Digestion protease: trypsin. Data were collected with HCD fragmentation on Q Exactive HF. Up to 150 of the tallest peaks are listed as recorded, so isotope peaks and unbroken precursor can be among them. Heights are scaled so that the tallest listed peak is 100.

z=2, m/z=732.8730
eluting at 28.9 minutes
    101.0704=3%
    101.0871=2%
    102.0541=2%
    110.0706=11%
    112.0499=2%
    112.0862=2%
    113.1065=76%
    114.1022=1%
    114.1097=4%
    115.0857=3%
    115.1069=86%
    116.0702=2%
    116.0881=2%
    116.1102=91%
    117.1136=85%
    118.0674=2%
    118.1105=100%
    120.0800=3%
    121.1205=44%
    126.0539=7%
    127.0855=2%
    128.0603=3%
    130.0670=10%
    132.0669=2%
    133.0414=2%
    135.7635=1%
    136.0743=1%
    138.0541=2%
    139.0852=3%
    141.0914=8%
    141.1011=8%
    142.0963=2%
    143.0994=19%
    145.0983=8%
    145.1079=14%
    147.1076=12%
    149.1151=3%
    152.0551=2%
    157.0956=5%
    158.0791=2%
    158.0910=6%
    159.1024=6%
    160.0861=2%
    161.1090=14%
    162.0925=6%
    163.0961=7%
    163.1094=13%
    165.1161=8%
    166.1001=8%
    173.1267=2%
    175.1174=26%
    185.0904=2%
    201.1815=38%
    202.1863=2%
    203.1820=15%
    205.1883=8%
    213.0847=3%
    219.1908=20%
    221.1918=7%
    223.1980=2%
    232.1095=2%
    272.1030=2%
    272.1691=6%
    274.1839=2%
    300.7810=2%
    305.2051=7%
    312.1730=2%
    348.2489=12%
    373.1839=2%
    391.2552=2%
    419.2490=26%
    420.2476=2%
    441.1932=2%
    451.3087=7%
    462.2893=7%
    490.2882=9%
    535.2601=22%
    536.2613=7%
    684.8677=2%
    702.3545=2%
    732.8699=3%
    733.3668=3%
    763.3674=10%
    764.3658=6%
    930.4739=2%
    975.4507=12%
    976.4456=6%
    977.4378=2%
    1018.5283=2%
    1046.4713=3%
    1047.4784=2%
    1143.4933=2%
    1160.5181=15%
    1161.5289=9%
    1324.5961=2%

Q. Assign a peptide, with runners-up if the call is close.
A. (itraq8)-NAPDLDTC(cam)VR
Estimated confidence: high

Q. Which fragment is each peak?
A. 112.0862 (R-NH3 immonium) | 113.1065 (tag reporter) | 114.1022 (tag reporter) | 114.1097 (tag reporter) | 115.1069 (tag reporter) | 116.1102 (tag reporter) | 117.1136 (tag reporter) | 118.1105 (tag reporter) | 121.1205 (tag reporter) | 133.0414 (C(cam) immonium) | 158.0910 (y1-NH3) | 175.1174 (y1) | 274.1839 (y2) | 373.1839 (y6-H2O++) | 391.2552 (a1) | 419.2490 (b1) | 441.1932 (int. PDLD) | 462.2893 (a2) | 490.2882 (b2) | 535.2601 (y4) | 536.2613 (y4 M+1) | 732.8699 (p++) | 733.3668 (p++ M+1) | 763.3674 (y6) | 764.3658 (y6 M+1) | 930.4739 (b6) | 975.4507 (y8) | 976.4456 (y8 M+1) | 1046.4713 (y9) | 1047.4784 (y9 M+1)

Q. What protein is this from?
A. AT18312p (CG10407-RA, C1C588), residues 69 to 78 (not unique: other genes encoding it, 1).

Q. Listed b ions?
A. b1, b2 and b6.

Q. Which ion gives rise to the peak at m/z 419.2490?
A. At m/z 419.2490: b1, corresponding to the first residue (N), charge 1+.

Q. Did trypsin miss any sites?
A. No missed sites.